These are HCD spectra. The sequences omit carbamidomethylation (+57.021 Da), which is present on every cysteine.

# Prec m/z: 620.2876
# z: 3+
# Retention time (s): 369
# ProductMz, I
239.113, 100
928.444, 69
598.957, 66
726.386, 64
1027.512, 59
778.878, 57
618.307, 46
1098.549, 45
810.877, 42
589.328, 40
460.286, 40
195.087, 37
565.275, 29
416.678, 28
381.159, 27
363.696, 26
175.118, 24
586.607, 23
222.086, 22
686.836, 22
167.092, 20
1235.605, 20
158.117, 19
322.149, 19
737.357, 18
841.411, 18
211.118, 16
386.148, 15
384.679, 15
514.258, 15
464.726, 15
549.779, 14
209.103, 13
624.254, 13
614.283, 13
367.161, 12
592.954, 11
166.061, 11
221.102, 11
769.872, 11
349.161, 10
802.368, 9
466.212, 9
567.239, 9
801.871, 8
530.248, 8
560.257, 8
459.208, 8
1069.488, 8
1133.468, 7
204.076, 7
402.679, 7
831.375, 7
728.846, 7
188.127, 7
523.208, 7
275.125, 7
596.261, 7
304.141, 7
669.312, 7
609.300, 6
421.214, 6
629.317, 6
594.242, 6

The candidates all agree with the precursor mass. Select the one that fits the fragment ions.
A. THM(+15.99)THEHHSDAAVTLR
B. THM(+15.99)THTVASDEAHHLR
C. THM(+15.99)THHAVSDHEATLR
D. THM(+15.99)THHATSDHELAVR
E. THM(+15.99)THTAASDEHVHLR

Option C.

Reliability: 99%
Marked peaks:
- 239.113: b2
- 928.444: y8
- 598.957: precursor-CH4SO^3
- 726.386: y6
- 1027.512: y9
- 778.878: y14-CH4SO^2
- 618.307: y11^2
- 1098.549: y10
- 810.877: y14^2
- 589.328: y5
- 460.286: y4
- 416.678: b7^2
- 381.159: b6^2
- 363.696: y6^2
- 175.118: y1
- 586.607: y15^3
- 686.836: y12^2
- 1235.605: y11
- 322.149: b3-CH4SO
- 737.357: y13^2
- 841.411: y7
- 211.118: a2
- 386.148: b3
- 514.258: y9^2
- 464.726: y8^2
- 549.779: y10^2
- 209.103: HA internal
- 624.254: b5
- 614.283: precursor-H2O^3
- 221.102: b2-H2O
- 802.368: y14-NH3^2
- 466.212: b8^2
- 567.239: b10^2
- 801.871: y14-H2O^2
- 560.257: b5-CH4SO
- 1133.468: b10
- 728.846: y13-NH3^2
- 523.208: HM(+15.99)TH internal
- 275.125: HH internal
- 596.261: a5
- 609.300: y11-H2O^2
- 421.214: y7^2